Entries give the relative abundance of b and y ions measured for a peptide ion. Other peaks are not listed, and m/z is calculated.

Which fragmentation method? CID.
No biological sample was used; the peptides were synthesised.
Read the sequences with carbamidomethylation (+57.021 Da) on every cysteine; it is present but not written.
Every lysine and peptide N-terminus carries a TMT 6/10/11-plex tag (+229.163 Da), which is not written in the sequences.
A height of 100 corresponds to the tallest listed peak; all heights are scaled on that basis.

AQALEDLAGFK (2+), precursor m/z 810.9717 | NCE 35
301.2073 : 9 <b1>, 376.2757 : 19 <y1>, 429.2659 : 18 <b2>, 500.3030 : 25 <b3>
523.3442 : 13 <y2>, 580.3656 : 50 <y3>, 613.3871 : 24 <b4>, 651.4027 : 33 <y4>
660.8717 : 1 <y10++>, 742.4297 : 29 <b5>, 764.4868 : 87 <y5>, 857.4566 : 100 <b6>
879.5137 : 27 <y6>, 970.5406 : 30 <b7>, 1008.5563 : 28 <y7>, 1041.5778 : 36 <b8>
1098.5992 : 13 <b9>, 1121.6404 : 25 <y8>, 1192.6775 : 18 <y9>, 1245.6677 : 14 <b10>
1320.7361 : 12 <y10>

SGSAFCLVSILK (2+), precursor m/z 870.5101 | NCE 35
317.2022 : 6 <b1>, 374.2237 : 8 <b2>, 376.2757 : 54 <y1>, 461.2557 : 23 <b3>
489.3598 : 58 <y2>, 531.3331 : 2 <y7++>, 532.2928 : 36 <b4>, 602.4438 : 24 <y3>
679.3613 : 34 <b5>, 689.4759 : 100 <y4>, 788.5443 : 45 <y5>, 839.3919 : 54 <b6>
901.6284 : 26 <y6>, 952.4760 : 60 <b7>, 1051.5444 : 78 <b8>, 1061.6591 : 37 <y7>
1138.5764 : 35 <b9>, 1208.7274 : 28 <y8>, 1251.6605 : 16 <b10>, 1279.7645 : 11 <y9>
1364.7445 : 31 <b11>, 1366.7966 : 7 <y10>, 1423.8180 : 13 <y11>

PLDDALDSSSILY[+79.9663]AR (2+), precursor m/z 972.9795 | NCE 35
327.2230 : 1 <b1>, 440.3070 : 13 <b2>, 445.2126 : 3 <y7++>, 488.7286 : 8 <y8++>
489.1857 : 26 <y3>, 546.2421 : 4 <y9++>, 555.3340 : 81 <b3>, 602.2698 : 22 <y4>
638.3027 : 19 <y11++>, 670.3609 : 100 <b4>, 695.8162 : 10 <y12++>, 715.3539 : 16 <y5>
741.3980 : 30 <b5>, 753.3296 : 15 <y13++>, 802.3859 : 33 <y6>, 809.8716 : 20 <y14++>
854.4821 : 58 <b6>, 889.4179 : 23 <y7>, 976.4500 : 10 <y8>, 1056.5410 : 25 <b8>
1091.4769 : 22 <y9>, 1143.5731 : 22 <b9>, 1204.5609 : 22 <y10>, 1230.6051 : 19 <b10>
1275.5980 : 68 <y11>, 1343.6892 : 15 <b11>, 1390.6250 : 51 <y12>, 1456.7733 : 18 <b12>
1505.6520 : 12 <y13>, 1618.7360 : 6 <y14>, 1699.8029 : 5 <b13>, 1770.8401 : 12 <b14>

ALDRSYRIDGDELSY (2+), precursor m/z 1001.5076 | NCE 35
301.2073 : 1 <b1>, 414.2914 : 2 <b2>, 529.3184 : 28 <b3>, 546.3116 : 7 <b7++>
602.8536 : 6 <b8++>, 615.7855 : 3 <y10++>, 659.3015 : 2 <y11++>, 660.3671 : 100 <b9++>
685.4194 : 3 <b4>, 688.8778 : 5 <b10++>, 737.3521 : 53 <y12++>, 746.3913 : 50 <b11++>
772.4515 : 2 <b5>, 794.8655 : 2 <y13++>, 798.3152 : 1 <y7>, 810.9126 : 8 <b12++>
851.4076 : 1 <y14++>, 867.4547 : 7 <b13++>, 911.3993 : 22 <y8>, 935.5148 : 3 <b6>
1067.5004 : 1 <y9>, 1091.6160 : 2 <b7>, 1230.5637 : 2 <y10>, 1317.5957 : 4 <y11>
1319.7269 : 3 <b9>, 1473.6969 : 9 <y12>

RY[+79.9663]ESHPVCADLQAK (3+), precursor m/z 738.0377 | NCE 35
344.7314 : 2 <y4++>, 376.2757 : 16 <y1>, 379.6754 : 2 <b3++>, 386.2713 : 1 <b1>
423.1914 : 1 <b4++>, 437.7634 : 2 <y6++>, 447.3128 : 15 <y2>, 491.7209 : 19 <b5++>
517.7787 : 1 <y7++>, 540.2473 : 6 <b6++>, 567.3129 : 3 <y8++>, 575.3714 : 21 <y3>
589.7815 : 21 <b7++>, 615.8394 : 22 <y9++>, 629.3010 : 2 <b2>, 669.7968 : 7 <b8++>
684.3688 : 4 <y10++>, 688.4555 : 29 <y4>, 705.3154 : 100 <b9++>, 727.8848 : 6 <y11++>
758.3436 : 7 <b3>, 762.8289 : 50 <b10++>, 803.4824 : 11 <y5>, 819.3708 : 17 <b11++>
845.3756 : 3 <b4>, 874.5195 : 9 <y6>, 883.4001 : 14 <b12++>, 918.9187 : 8 <b13++>
982.4345 : 21 <b5>, 1034.5502 : 16 <y7>, 1133.6187 : 2 <y8>, 1230.6714 : 7 <y9>